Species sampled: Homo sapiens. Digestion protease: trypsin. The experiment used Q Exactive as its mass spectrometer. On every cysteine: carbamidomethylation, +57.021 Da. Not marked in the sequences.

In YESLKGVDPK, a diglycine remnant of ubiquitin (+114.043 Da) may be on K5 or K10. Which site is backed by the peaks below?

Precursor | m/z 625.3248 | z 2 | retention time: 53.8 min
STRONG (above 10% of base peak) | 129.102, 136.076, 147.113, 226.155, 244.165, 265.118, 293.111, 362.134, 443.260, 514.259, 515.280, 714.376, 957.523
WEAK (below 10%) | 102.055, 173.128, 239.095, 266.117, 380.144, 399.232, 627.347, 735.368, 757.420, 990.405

The peptide is YESLK[+114.0429]GVDPK; the site is K5. Looking at y1 at 147.113, y2 at 244.165 and y5 at 515.280, the match is with K5, not with K10.

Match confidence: very high
Assignments: y1 = 147.113; y2 = 244.165; y5 = 515.280; y6 = 757.420; y8 = 957.523; b2 = 293.111; b3 = 380.144; b5 = 735.368; y1-H2O = 129.102; y2-H2O = 226.155; b3-H2O = 362.134; a2 = 265.118; int K[+114.0429]GV = 399.232; int SLK[+114.0429] = 443.260; int K[+114.0429]GVD = 514.259; imm(E) = 102.055; imm(Y) = 136.076